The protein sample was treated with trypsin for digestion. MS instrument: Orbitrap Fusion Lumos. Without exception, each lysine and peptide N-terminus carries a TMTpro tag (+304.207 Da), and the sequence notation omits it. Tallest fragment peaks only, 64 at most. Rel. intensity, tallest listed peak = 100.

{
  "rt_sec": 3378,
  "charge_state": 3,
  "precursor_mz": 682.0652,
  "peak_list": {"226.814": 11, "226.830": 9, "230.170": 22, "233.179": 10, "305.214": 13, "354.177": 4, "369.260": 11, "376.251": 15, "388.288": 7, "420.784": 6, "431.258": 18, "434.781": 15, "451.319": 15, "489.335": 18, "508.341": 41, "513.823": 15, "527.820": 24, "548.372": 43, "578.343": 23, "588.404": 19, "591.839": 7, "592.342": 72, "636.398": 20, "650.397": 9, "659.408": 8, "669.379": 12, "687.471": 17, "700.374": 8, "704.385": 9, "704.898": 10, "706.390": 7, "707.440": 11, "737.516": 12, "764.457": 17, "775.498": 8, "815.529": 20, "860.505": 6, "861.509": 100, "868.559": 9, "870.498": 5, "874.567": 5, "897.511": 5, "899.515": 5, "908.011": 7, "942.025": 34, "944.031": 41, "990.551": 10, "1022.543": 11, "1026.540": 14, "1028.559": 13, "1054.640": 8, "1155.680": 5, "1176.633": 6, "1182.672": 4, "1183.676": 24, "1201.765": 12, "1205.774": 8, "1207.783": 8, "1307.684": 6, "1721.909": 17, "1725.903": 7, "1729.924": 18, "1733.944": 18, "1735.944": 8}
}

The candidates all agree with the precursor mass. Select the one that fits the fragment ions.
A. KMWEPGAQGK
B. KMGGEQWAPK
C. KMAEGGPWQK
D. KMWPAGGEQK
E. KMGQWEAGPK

Choice A, KMWEPGAQGK. Match counts for b and y ions: 19 for A, 8 for B, 9 for C, 10 for D and 8 for E.

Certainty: 99%
Identified fragments: 305.214: whole tag; 354.177: PGAQ internal; 369.260: b1^2; 431.258: y6^2; 434.781: b2^2; 451.319: y1; 508.341: y2; 527.820: b3^2; 592.342: b4^2; 636.398: y3; 669.379: b6^2; 704.898: b7^2; 707.440: y4; 737.516: b1; 764.457: y5; 861.509: y6; 868.559: b2; 990.551: y7; 1054.640: b3; 1155.680: a4; 1176.633: y8; 1183.676: b4
Apparently also in the isolation window: AIVVQPK, charge 2, m/z 681.95; its peaks: 489.335: b2; 548.372: y2; 588.404: b3; 687.471: b4; 775.498: y4; 815.529: b5; 874.567: y5